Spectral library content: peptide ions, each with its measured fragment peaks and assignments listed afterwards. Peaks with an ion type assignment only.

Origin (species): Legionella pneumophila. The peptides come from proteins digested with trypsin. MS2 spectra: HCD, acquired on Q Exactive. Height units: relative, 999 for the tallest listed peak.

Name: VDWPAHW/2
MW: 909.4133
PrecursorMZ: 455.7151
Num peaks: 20
110.07 275 Imm-H
159.09 999 Imm-W
169.10 197 internal PA
187.09 46 y1-18
187.11 251 a2
205.10 51 y1
209.10 72 internal AH
215.10 223 b2
274.12 42 internal DW-28
302.11 68 internal DW
306.16 207 internal PAH
324.15 73 y2-18
342.16 501 y2
355.18 24 internal WPA
413.19 75 y3
492.24 150 y4-18
510.25 574 y4
696.33 266 y5
793.35 25 y6-18
811.35 125 y6
Certainty: almost certain, 99%

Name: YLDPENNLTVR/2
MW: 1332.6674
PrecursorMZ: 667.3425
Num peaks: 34
102.06 20 Imm-E
136.08 788 Imm-Y
173.13 75 internal TV-28
175.12 88 y1
185.09 48 internal DP-28
187.14 45 internal LT-28
199.11 45 internal PE-28
201.12 65 internal TV
213.09 33 internal DP
215.14 50 internal LT
227.10 65 internal PE
229.12 22 internal LD
249.16 715 a2
274.19 36 y2
277.15 239 b2
341.15 20 internal PEN
342.13 25 internal DPE
375.24 70 y3
392.18 164 b3
462.75 18 y8-18^2+
463.24 30 y8-17^2+
471.75 297 y8^2+
488.32 45 y4
520.75 28 y9-17^2+
529.27 44 y9^2+
602.36 62 y5
716.41 191 y6
827.44 31 y7-18
845.45 119 y7
925.48 20 y8-17
942.50 999 y8
1040.50 19 y9-17
1057.53 423 y9
1170.61 30 y10
Certainty: almost certain, 99%